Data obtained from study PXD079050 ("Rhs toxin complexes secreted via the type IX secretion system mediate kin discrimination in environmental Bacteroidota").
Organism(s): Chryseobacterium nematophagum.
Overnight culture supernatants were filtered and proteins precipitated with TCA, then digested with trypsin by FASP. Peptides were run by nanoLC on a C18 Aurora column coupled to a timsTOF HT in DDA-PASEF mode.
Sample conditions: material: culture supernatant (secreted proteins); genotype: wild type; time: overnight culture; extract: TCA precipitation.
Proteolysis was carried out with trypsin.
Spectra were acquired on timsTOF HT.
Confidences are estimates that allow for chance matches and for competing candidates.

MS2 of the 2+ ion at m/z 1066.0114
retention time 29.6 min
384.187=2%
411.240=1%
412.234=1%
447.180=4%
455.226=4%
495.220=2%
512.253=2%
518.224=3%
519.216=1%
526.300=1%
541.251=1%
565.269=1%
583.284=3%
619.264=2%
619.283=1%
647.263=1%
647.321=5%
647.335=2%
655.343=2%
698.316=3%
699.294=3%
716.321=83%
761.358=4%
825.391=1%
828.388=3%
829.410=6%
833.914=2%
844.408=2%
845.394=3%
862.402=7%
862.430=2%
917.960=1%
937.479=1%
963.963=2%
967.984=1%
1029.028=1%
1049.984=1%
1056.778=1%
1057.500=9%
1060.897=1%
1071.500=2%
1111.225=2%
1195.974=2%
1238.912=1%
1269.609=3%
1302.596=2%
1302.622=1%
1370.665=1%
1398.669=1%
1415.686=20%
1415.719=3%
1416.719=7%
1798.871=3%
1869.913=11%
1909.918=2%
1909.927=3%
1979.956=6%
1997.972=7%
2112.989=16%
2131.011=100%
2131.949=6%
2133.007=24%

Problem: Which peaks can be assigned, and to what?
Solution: 447.180 (y5); 518.224 (y6 +A); 619.264 (y7 +T); 716.321 (y8 +P); 829.410 (y9 +I); 1071.500 (y12 +GNA); 1269.609 (y14 +PT); 1370.665 (y15 +T); 647.321 (b6); 761.358 (b7 +N); 862.402 (b8 +T); 1302.622 (b13); 1415.686 (b14 +I); 1798.871 (b18); 1869.913 (b19 +A); 963.963 (b20^2+ +G); 1997.972 (b21 +A); 698.316 (y8-H2O); 699.294 (y8-NH3); 844.408 (b8-H2O); 845.394 (b8-NH3); 1398.669 (b14-NH3); 833.914 (b17-H2O^2+); 1909.918 (b20-NH3); 1979.956 (b21-H2O); 1057.500 (prec-NH3^2+); 2131.011 (prec); 384.187 (internal PTAN); 455.226 (internal PTANA)

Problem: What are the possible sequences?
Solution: AKTC(cam)SVNTPTGNAIPTANAGAD (prob. 99%)